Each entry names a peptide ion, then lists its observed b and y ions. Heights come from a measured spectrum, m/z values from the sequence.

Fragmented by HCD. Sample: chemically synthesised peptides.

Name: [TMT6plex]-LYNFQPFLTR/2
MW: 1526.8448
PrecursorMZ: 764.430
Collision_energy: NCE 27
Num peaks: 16
175.1190 53 y1
276.1666 12 y2
343.2543 100 b1
389.2507 4 y3
506.3176 29 b2
620.3605 21 b3
633.3719 30 y5
761.4304 14 y6
767.4290 20 b4
895.4875 59 b5
908.4988 8 y7
1022.5418 13 y8
1139.6086 7 b7
1185.6051 37 y9
1252.6927 7 b8
1353.7405 7 b9

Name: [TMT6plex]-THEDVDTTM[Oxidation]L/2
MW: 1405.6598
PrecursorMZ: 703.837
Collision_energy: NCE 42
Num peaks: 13
132.1019 4 y1
279.1373 23 y2
331.2179 28 b1
380.1850 4 y3
406.2110 26 b5 2+
463.7245 100 b6 2+
468.2768 40 b2
514.2484 4 b7 2+
597.3194 25 b3
712.3463 100 b4
811.4147 21 b5
926.4417 47 b6
1027.4894 4 b7

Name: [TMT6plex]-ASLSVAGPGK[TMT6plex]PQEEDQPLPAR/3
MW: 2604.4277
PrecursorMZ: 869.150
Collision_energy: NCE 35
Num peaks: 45
172.1080 1 y3 2+
175.1190 26 y1
246.1561 2 y2
301.2073 26 b1
343.2088 25 y3
388.2393 31 b2
456.2929 3 y4
501.3234 26 b3
553.3456 24 y5
588.3555 50 b4
663.9109 64 b10 2+
681.4042 100 y6
687.4238 39 b5
712.4373 1 b11 2+
758.4610 38 b6
776.4666 6 b12 2+
796.4312 13 y7
815.4824 28 b7
818.9464 5 y12 2+
840.9879 8 b13 2+
847.4572 3 y13 2+
895.9836 18 y14 2+
905.5092 7 b14 2+
924.4943 19 y15 2+
925.4738 16 y8
960.0128 16 y16 2+
963.0226 46 b15 2+
969.5566 5 b9
1009.5471 4 y17 2+
1027.0519 19 b16 2+
1053.0631 9 y18 2+
1054.5164 8 y9
1075.5784 3 b17 2+
1109.6051 4 y19 2+
1132.1204 5 b18 2+
1153.1211 6 y20 2+
1182.5750 4 y10
1216.1653 5 b20 2+
1279.6277 70 y11
1326.8146 4 b10
1636.8856 3 y12
1693.9071 5 y13
1790.9598 4 y14
1847.9813 5 y15
1919.0184 4 y16

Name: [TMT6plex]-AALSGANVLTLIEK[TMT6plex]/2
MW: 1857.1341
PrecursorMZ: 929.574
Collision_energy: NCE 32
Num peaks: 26
301.2073 49 b1
372.2444 80 b2
376.2757 94 y1
485.3285 100 b3
505.3183 78 y2
572.3605 56 b4
618.4024 60 y3
629.3820 25 b5
700.4191 40 b6
731.4865 41 y4
814.4620 61 b7
832.5341 70 y5
913.5305 78 b8
945.6182 67 y6
1026.6145 54 b9
1044.6866 22 y7
1127.6622 38 b10
1158.7295 32 y8
1229.7666 13 y9
1240.7462 26 b11
1286.7881 41 y10
1353.8303 30 b12
1373.8202 72 y11
1482.8729 29 b13
1486.9042 27 y12
1557.9413 25 y13

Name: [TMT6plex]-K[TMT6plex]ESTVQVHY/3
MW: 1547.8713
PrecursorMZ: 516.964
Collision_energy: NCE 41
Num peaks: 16
182.0812 2 y1
294.2177 1 b1 2+
319.1401 18 y2
358.7390 5 b2 2+
402.2550 9 b3 2+
418.2085 1 y3
452.7788 64 b4 2+
502.3130 64 b5 2+
566.3423 100 b6 2+
587.4281 2 b1
615.8765 5 b7 2+
716.4707 2 b2
803.5027 2 b3
904.5504 8 b4
1003.6188 9 b5
1131.6774 5 b6

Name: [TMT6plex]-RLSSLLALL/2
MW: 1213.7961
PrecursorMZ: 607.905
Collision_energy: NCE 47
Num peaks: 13
132.1019 19 y1
245.1860 29 y2
337.2133 88 b4 2+
386.2713 27 b1
393.7554 91 b5 2+
450.2974 80 b6 2+
485.8160 19 b7 2+
499.3554 3 b2
586.3874 6 b3
673.4194 53 b4
786.5035 100 b5
899.5876 56 b6
970.6247 20 b7

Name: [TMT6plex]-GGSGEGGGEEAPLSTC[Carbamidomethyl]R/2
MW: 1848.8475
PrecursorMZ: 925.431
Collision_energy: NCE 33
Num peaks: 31
175.1190 35 y1
287.1917 18 b1
335.1496 9 y2
344.2131 14 b2
431.2452 19 b3
436.1973 11 y3
488.2666 12 b4
523.2293 20 y4
617.3092 61 b5
636.3134 3 y5
674.3307 19 b6
731.3522 15 b7
733.3661 52 y6
788.3736 17 b8
804.4033 79 y7
917.4162 51 b9
933.4459 35 y8
1046.4587 94 b10
1062.4884 5 y9
1117.4960 100 b11
1119.5099 12 y10
1176.5314 14 y11
1214.5487 5 b12
1233.5529 63 y12
1327.6327 25 b13
1362.5955 9 y13
1414.6648 9 b14
1419.6169 18 y14
1506.6489 9 y15
1515.7124 4 b15
1563.6704 15 y16

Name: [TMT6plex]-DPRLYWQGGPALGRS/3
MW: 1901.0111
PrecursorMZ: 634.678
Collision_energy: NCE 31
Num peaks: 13
299.6791 1 b3 2+
345.1971 85 b1
594.8218 2 b7 2+
600.3464 3 y6
623.3325 2 b8 2+
651.8433 3 b9 2+
657.3679 1 y7
714.3893 5 y8
735.8882 11 b11 2+
779.4178 100 y14 2+
792.4302 2 b12 2+
842.4479 2 y9
1028.5272 1 y10

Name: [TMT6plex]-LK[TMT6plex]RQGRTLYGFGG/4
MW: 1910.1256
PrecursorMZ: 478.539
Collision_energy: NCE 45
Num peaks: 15
133.0608 100 y2
280.1292 6 y3
286.2093 4 b3 3+
343.2543 13 b1
350.7597 9 b2 2+
399.9363 9 b6 3+
428.8103 5 b3 2+
433.6189 13 b7 3+
471.3136 17 b8 3+
521.3503 16 b5 2+
525.6680 41 b9 3+
544.6752 20 b10 3+
599.4009 4 b6 2+
649.9247 4 b7 2+
787.9984 5 b9 2+

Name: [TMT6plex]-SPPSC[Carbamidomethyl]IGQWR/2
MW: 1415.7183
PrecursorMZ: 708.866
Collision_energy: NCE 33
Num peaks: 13
175.1190 20 y1
317.2022 65 b1
502.2426 6 y8 2+
546.2783 4 y4
550.7689 64 y9 2+
758.3704 16 b5
871.4545 11 b6
906.4250 4 y7
928.4760 5 b7
1003.4778 24 y8
1056.5345 18 b8
1100.5305 100 y9
1242.6139 11 b9

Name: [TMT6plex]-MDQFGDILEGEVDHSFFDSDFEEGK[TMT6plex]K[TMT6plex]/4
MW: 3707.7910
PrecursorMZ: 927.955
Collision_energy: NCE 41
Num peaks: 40
361.2107 7 b1
367.2704 1 y2 2+
376.2757 17 y1
395.7812 10 y3 2+
460.3025 6 y4 2+
476.2376 32 b2
524.8238 3 y5 2+
598.3580 21 y6 2+
604.2962 28 b3
655.8715 3 y7 2+
677.6790 2 y13 3+
699.3875 17 y8 2+
733.5336 2 y2
751.3646 9 b4
756.9009 8 y9 2+
790.5551 10 y3
808.3861 6 b5
830.4351 11 y10 2+
903.9694 13 y11 2+
908.4247 3 b14 2+
919.5977 7 y4
923.4130 100 b6
947.4854 17 y12 2+
951.9407 2 b15 2+
1016.0148 5 y13 2+
1036.4971 32 b7
1048.6403 4 y5
1073.5283 3 y14 2+
1123.0625 1 y15 2+
1149.5812 12 b8
1195.7087 6 y6
1278.6238 7 b9
1280.6158 1 y18 2+
1310.7356 2 y7
1335.6453 3 b10
1397.7677 4 y8
1464.6879 6 b11
1512.7946 3 y9
1563.7562 2 b12
1678.7832 4 b13